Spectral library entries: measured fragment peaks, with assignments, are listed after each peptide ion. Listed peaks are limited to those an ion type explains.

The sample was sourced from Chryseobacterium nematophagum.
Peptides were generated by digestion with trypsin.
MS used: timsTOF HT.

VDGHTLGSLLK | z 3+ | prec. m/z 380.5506
731.462 [100] [y7]
517.338 [62] [y5]
1040.583 [53] [y10]
630.421 [40] [y6]
454.271 [32] [y9-18^2]
520.794 [28] [y10^2]
868.528 [26] [y8]
713.454 [25] [y7-18]
499.331 [25] [y5-18]
925.554 [23] [y9]
371.233 [22] [internal-LGSL]
426.259 [14] [y8-17^2]
P(correct): 99%